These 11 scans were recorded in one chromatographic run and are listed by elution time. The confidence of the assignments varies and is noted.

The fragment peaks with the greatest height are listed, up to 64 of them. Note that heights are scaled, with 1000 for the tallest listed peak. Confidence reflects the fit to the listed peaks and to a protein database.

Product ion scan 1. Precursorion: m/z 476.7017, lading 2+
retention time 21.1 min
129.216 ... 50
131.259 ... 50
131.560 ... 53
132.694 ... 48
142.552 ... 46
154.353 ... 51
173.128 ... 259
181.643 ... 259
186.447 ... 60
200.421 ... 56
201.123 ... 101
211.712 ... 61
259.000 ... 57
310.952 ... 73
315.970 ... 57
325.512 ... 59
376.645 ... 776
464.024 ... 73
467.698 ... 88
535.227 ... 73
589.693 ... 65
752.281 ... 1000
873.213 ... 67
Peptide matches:
#1 TVC[+57.0215]EQC[+57.0215]R	50%
Peak annotations: a2 at 173.128 | b2 at 201.123 | y5^2 at 376.645 | parent-H2O^2 at 467.698 | y5 at 752.281

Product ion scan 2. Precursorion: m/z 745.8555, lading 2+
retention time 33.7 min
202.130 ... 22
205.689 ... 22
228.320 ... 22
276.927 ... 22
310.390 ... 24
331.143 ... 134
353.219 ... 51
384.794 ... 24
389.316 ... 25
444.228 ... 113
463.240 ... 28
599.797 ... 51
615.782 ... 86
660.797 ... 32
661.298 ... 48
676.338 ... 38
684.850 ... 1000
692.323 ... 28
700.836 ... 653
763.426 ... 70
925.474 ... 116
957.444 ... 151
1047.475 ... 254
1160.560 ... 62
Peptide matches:
#1 WLSGETPEQC[+57.0215]RK	60%
Peak annotations: b4 at 444.228 | y3 at 463.240 | y8 at 1047.475

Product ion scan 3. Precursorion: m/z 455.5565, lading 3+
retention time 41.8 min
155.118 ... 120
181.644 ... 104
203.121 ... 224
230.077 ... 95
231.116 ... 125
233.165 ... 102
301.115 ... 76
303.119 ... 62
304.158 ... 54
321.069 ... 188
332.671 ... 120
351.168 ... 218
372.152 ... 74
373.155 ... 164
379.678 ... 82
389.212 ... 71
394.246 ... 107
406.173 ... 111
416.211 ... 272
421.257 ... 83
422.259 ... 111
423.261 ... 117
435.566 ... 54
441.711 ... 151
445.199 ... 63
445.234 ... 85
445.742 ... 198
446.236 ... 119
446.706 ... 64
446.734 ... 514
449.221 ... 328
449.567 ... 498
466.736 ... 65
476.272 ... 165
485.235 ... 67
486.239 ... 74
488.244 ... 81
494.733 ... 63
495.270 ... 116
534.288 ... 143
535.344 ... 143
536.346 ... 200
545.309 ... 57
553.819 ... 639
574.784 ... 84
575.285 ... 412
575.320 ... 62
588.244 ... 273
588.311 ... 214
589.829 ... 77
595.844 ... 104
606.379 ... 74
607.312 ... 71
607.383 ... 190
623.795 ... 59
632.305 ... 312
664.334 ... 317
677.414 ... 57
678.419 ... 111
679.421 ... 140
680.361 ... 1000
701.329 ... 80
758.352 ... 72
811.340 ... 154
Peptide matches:
#1 MQQEALGMVETK	90%
Mass error: +0.1 ppm
Intensity explained: 12%
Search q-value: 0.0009
Peak annotations: y5^2 at 304.158 | y6^2 at 332.671 | y7^2 at 389.212 | y4 at 476.272 | b5 at 588.244 | y5 at 607.312 | y6 at 664.334 | b6 at 701.329 | b7 at 758.352

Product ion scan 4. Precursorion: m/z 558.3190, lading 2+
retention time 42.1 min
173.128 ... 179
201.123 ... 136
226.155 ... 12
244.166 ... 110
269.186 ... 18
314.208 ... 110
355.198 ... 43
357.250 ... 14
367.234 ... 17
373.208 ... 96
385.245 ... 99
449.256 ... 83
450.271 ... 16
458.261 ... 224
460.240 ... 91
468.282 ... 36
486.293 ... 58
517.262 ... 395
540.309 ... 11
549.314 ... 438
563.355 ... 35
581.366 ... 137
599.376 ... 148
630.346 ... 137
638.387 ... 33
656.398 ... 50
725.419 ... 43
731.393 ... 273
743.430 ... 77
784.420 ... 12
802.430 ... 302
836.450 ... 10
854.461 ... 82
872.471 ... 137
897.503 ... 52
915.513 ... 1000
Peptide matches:
#1 TVLATLGSEPK	99%
Mass error: +0.1 ppm
Intensity explained: 98%
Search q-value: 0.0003
Peak annotations: a2 at 173.128 | b2 at 201.123 | y2-H2O at 226.155 | y2 at 244.166 | b3 at 314.208 | y3-H2O at 355.198 | a4 at 357.250 | b4-H2O at 367.234 | y3 at 373.208 | b4 at 385.245 | y9-H2O^2 at 449.256 | y9^2 at 458.261 | y4 at 460.240 | b5-H2O at 468.282 | b5 at 486.293 | y5 at 517.262 | parent-H2O^2 at 549.314 | b6-H2O at 581.366 | b6 at 599.376 | y6 at 630.346 | b7-H2O at 638.387 | b7 at 656.398 | b8-H2O at 725.419 | y7 at 731.393 | b8 at 743.430 | y8-H2O at 784.420 | y8 at 802.430 | b9-H2O at 854.461 | b9 at 872.471 | y9-H2O at 897.503 | y9 at 915.513

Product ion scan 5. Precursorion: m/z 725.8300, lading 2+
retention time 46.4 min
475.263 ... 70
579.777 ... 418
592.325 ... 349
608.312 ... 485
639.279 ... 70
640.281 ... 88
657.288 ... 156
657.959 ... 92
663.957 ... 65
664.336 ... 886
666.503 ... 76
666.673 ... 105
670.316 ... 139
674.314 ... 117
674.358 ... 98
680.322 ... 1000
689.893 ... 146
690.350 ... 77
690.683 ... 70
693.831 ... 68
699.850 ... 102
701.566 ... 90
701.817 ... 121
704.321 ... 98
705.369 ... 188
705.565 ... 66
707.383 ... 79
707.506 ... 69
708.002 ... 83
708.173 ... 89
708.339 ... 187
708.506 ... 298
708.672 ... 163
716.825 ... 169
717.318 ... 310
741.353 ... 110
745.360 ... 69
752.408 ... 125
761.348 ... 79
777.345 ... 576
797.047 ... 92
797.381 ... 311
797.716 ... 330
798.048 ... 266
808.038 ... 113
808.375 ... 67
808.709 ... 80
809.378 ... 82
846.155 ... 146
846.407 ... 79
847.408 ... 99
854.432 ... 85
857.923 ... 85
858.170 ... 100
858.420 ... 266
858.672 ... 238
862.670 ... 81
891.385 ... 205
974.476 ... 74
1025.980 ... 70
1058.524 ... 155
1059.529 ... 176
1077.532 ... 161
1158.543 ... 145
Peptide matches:
#1 YEGPLNPSDEMAK	45%
#2 YEGPLNPADEM[+15.9949]AK	20%
Different peptides fit this precursor.
Peak annotations (first sequence): y11^2 at 579.777 | b6-NH3 at 657.288 | b6 at 674.314 | parent-H2O^2 at 716.825 | parent-NH3^2 at 717.318 | y7 at 777.345 | y8 at 891.385 | y11 at 1158.543

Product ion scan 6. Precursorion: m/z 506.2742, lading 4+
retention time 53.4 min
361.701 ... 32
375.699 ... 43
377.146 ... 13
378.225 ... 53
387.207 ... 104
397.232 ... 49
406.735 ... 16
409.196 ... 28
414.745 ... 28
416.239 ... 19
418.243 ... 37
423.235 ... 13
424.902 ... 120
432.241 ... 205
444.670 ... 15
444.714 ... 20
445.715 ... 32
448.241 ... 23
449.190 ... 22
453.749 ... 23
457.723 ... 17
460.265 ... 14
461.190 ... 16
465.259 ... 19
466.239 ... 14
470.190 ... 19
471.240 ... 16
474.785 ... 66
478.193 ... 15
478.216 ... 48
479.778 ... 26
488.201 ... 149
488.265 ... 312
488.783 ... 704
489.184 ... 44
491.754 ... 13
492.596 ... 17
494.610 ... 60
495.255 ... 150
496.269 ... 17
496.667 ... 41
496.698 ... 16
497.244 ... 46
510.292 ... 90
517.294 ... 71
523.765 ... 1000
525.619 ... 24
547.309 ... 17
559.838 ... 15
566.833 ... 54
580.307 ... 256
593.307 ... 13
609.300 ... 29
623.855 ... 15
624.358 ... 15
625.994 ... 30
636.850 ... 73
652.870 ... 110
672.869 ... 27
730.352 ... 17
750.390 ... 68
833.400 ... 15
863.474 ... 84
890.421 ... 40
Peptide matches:
#1 GGAGHGSLIILGGNDVSDVKR	60%
Peak annotations: b9^2 at 375.699 | y11^3 at 387.207 | b10-H2O^2 at 423.235 | y12^3 at 424.902 | b10^2 at 432.241 | b11-H2O^2 at 479.778 | b11^2 at 488.783 | y9^2 at 495.255 | b12^2 at 517.294 | y10^2 at 523.765 | y11^2 at 580.307 | y12^2 at 636.850 | b9 at 750.390 | b10 at 863.474

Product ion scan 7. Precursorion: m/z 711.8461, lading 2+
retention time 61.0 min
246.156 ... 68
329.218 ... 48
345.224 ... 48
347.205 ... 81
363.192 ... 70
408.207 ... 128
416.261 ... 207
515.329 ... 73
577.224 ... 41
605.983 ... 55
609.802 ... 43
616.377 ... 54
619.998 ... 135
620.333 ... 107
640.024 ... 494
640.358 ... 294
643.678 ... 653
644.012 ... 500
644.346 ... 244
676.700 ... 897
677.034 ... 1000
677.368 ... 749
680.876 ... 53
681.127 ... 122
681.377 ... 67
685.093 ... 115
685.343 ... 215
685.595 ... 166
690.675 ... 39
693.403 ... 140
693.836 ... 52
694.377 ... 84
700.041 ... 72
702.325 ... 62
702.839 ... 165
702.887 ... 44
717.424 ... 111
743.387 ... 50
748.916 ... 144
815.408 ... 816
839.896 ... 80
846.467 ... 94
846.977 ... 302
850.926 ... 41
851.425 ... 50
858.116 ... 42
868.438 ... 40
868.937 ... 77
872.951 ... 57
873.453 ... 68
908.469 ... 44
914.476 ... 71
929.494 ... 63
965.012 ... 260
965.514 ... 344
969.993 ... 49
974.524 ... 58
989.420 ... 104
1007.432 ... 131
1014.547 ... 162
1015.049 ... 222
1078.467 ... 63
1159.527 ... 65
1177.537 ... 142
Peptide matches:
#1 GFDEQETTVAVAR	90%
Mass error: -0.7 ppm
Intensity explained: 13%
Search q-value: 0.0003
Peak annotations: y2 at 246.156 | y3 at 345.224 | y4 at 416.261 | y5 at 515.329 | b5 at 577.224 | y11^2 at 609.802 | y6 at 616.377 | parent-H2O^2 at 702.839 | y7 at 717.424 | y8 at 846.467 | y9 at 974.524 | b9-H2O at 989.420 | b9 at 1007.432 | b10 at 1078.467 | b11-H2O at 1159.527 | b11 at 1177.537

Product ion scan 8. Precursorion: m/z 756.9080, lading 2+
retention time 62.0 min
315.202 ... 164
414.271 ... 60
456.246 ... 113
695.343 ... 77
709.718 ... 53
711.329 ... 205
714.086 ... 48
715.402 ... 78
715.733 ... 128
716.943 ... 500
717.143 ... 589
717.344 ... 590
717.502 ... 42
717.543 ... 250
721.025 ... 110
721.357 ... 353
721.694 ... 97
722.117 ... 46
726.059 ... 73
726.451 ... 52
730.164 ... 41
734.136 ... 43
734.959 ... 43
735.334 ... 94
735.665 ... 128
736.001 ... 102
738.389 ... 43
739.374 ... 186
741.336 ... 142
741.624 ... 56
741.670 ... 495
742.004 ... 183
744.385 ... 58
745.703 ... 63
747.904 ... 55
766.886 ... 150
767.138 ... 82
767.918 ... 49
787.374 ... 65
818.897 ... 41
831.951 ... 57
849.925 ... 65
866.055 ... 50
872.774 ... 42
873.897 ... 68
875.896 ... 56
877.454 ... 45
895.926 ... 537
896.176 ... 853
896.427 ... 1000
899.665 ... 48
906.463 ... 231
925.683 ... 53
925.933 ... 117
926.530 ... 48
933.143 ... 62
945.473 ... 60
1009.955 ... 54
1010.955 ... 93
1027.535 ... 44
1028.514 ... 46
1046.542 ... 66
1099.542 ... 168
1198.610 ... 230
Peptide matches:
#1 SPSAMLEAAGIAVPAK	90%
Mass error: -0.2 ppm
Intensity explained: 8%
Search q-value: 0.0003
Peak annotations: y3 at 315.202 | y4 at 414.271 | y8 at 726.451 | parent-H2O^2 at 747.904 | y10 at 926.530 | b11 at 1028.514 | b12 at 1099.542 | b13 at 1198.610

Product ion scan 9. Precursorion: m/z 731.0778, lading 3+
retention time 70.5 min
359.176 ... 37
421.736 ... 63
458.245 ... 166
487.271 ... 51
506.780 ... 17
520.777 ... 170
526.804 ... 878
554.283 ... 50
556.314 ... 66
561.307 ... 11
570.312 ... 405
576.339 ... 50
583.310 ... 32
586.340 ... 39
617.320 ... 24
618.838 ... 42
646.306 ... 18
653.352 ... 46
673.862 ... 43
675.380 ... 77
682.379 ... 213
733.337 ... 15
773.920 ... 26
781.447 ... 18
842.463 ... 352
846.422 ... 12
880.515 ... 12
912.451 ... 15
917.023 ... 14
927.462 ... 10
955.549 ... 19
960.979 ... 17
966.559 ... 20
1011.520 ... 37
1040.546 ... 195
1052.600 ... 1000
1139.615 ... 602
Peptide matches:
#1 VC[+57.0215]VVKPDELVPLPGDLALEK	90%
Mass error: +6.6 ppm
Intensity explained: 87%
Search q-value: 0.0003
Peak annotations: b3 at 359.176 | y8^2 at 421.736 | b4 at 458.245 | internal C[+57.0215]VVK at 487.271 | b9^2 at 520.777 | y10^2 at 526.804 | internal PDELV at 554.283 | b10-H2O^2 at 561.307 | b10^2 at 570.312 | y11^2 at 576.339 | b5 at 586.340 | b11^2 at 618.838 | b12^2 at 675.380 | y8 at 842.463 | y17^2 at 917.023 | b8 at 927.462 | y9 at 955.549 | y18^2 at 966.559 | b9 at 1040.546 | y10 at 1052.600 | b10 at 1139.615

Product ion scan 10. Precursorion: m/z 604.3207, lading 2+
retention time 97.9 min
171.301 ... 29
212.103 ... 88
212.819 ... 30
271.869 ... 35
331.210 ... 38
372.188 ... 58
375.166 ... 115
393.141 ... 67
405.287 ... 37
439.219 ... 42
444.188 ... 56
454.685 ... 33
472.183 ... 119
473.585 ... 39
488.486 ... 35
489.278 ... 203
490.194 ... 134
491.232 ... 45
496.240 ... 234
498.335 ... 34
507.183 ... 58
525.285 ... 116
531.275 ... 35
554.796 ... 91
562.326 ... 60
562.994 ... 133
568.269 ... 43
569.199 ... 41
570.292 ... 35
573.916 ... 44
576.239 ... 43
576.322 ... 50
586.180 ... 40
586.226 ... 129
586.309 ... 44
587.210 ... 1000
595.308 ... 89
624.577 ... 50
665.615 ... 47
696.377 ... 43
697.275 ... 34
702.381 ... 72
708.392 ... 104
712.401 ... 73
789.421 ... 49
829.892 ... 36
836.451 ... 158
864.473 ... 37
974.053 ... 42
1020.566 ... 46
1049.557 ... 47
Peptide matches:
#1 SANVQLVGYEK	99%
Mass error: +2.0 ppm
Intensity explained: 21%
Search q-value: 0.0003
Peak annotations: b4 at 372.188 | y3 at 439.219 | y4 at 496.240 | y9^2 at 525.285 | y5 at 595.308 | y6 at 708.392 | b7 at 712.401 | y7 at 836.451 | y9 at 1049.557

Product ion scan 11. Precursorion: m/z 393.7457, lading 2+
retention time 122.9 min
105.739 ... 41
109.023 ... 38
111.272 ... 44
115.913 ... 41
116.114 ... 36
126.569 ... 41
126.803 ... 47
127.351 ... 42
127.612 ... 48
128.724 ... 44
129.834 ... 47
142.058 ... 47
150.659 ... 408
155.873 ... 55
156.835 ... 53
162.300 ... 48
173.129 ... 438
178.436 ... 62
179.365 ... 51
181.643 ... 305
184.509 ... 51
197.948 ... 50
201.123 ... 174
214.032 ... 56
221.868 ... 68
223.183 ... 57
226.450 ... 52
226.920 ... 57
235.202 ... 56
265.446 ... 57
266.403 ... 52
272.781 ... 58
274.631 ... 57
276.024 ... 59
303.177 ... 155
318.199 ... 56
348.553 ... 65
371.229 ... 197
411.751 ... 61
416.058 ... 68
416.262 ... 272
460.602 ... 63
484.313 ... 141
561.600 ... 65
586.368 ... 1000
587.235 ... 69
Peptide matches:
#1 SIGILGAR	85%
Mass error: +1.2 ppm
Intensity explained: 47%
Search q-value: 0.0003
Peak annotations: a2 at 173.129 | b2 at 201.123 | y3 at 303.177 | b4 at 371.229 | y4 at 416.262 | b5 at 484.313 | y6 at 586.368

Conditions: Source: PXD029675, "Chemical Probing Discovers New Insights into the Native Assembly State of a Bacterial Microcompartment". The sample under study is from Salmonella enterica subsp. enterica serovar Typhimurium str. LT2. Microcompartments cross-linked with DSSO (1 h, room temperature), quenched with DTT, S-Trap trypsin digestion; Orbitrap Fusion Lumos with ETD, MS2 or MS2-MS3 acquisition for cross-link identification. Conditions of this sample: strain: LT2; treatment: DSSO cross-linker. Proteins were proteolysed with trypsin. The fragmentation method was CID, and the measurements were made on Orbitrap Fusion Lumos.